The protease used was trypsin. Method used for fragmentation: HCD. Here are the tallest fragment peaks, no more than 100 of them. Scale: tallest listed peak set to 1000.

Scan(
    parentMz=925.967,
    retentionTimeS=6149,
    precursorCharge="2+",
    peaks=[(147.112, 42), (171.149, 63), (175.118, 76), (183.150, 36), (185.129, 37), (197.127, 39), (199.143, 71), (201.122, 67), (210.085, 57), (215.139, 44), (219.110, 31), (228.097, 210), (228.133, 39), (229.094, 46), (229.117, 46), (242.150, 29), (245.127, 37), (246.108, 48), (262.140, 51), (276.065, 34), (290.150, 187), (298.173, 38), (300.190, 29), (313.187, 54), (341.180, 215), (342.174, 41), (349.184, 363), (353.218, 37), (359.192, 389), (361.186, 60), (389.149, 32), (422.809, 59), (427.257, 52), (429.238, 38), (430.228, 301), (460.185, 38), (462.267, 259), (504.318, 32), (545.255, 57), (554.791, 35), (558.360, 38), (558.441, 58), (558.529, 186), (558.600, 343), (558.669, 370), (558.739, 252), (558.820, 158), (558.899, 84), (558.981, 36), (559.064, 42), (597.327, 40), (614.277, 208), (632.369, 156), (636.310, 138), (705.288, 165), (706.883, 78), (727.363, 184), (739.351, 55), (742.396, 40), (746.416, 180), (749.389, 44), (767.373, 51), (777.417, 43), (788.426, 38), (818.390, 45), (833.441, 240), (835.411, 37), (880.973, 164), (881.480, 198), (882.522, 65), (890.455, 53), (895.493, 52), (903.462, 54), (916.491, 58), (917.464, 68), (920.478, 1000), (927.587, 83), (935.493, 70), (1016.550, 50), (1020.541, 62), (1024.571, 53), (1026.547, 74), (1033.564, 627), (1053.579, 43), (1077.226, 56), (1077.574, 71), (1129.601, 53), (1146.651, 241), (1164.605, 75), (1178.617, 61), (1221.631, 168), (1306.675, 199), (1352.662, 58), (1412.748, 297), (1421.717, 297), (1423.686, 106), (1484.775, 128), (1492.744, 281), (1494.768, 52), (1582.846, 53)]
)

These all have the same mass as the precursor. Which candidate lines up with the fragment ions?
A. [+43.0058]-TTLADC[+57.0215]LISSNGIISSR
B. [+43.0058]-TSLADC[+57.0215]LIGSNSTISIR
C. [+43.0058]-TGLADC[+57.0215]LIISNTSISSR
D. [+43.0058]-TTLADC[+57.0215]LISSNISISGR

Pick A, [+43.0058]-TTLADC[+57.0215]LISSNGIISSR. The counts of b and y ions that match are 17 for A, 1 for B, 4 for C and 15 for D.

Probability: 0.99
Labelled peaks:
175.118,y1
185.129,internal LA
197.127,internal TL-H2O
201.122,internal IS
215.139,internal TL
228.097,b2-H2O
245.127,y2-NH3
246.108,b2
276.065,internal DC[+57.0215]
341.180,b3-H2O
349.184,y3
359.192,b3
389.149,internal DC[+57.0215]L
430.228,b4
460.185,internal LADC[+57.0215]
462.267,y4
545.255,b5
632.369,y6
705.288,b6
746.416,y7
833.441,y8
903.462,y9-NH3
917.464,p-NH3++
920.478,y9
1016.550,y10-NH3
1033.564,y10
1129.601,y11-NH3
1146.651,y11
1306.675,y12
1421.717,y13
1492.744,y14